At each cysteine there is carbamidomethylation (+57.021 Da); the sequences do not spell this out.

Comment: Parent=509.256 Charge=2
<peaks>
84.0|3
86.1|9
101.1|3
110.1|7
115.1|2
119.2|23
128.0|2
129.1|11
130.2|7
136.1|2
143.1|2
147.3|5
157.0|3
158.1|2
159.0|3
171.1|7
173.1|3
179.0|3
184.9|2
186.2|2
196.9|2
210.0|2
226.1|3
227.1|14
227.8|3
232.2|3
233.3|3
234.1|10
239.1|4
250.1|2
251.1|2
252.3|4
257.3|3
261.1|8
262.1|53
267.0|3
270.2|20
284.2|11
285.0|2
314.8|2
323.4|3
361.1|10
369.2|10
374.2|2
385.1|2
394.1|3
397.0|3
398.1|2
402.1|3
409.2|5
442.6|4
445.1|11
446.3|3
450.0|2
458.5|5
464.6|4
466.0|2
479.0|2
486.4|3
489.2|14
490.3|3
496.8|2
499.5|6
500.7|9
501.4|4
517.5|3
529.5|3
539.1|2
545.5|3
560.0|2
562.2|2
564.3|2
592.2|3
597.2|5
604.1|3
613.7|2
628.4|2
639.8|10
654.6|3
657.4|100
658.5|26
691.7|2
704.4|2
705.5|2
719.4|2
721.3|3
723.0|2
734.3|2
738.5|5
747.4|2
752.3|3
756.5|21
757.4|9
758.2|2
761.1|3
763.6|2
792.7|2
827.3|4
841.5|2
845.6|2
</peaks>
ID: TCVPADINK
Confidence: very high
Competing matches: none in contention
Theoretical neutral mass: 1016.4961 Da
Explained intensity: 45%
Bond coverage: 4 of 8
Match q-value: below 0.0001
Protein's organism: Homo sapiens
Measured neutral mass: 1016.497 Da
Annotation: immonium L/I (86.1), y1-H2O+ (129.1), a2+ (234.1), y2+ (261.1), b2+ (262.1), b3+ (361.1), y4+ (489.2), y4+ M+1 (490.3), y6+ (657.4), y6+ M+1 (658.5), y7-H2O+ (738.5), y7+ (756.5), b7+ (757.4), b7+ M+1 (758.2)

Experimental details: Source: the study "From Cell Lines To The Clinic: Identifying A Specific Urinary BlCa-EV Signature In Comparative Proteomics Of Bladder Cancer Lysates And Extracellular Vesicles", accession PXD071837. The material is from Homo sapiens. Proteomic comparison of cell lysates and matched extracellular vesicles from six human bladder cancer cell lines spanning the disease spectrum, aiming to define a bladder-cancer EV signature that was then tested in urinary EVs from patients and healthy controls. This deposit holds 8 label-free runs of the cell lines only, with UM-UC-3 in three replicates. The peptides result from digestion with trypsin. Instrument = Orbitrap Eclipse; fragmentation = HCD. The fragment scans are low resolution (about ±0.5 m/z).